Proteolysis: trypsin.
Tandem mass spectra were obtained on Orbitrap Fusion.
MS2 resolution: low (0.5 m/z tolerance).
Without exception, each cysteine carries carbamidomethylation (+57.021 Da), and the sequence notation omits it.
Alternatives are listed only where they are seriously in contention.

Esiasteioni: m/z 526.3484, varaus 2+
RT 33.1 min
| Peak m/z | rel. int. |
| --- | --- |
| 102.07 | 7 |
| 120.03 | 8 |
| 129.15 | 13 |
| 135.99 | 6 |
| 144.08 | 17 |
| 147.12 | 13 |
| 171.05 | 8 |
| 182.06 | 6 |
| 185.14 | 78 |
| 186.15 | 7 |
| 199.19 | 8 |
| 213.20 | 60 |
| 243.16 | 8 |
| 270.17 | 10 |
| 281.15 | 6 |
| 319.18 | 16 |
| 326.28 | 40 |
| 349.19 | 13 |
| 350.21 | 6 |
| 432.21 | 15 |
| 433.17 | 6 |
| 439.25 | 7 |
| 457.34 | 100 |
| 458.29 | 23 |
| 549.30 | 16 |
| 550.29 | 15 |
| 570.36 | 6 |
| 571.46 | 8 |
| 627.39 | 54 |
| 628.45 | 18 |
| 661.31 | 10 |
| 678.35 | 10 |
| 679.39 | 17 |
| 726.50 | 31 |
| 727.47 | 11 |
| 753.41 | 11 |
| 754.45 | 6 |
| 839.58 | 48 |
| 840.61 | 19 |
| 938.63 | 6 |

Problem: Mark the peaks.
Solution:
  129.15 y1-H2O
  147.12 y1
  185.14 a2
  213.20 b2
  326.28 b3
  439.25 y5-H2O
  457.34 y5
  458.29 y5 iso1
  570.36 y6
  627.39 y7
  628.45 y7 iso1
  726.50 y8
  727.47 y8 iso1
  839.58 y9
  840.61 y9 iso1
  938.63 y10

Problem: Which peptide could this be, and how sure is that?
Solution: IVLVGIPGVGK
Reliability: 99%

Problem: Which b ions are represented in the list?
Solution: b2 and b3.

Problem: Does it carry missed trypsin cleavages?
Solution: None.

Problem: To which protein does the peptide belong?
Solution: Adenylate kinase (adkA, A9A5A0), residues 7 to 17.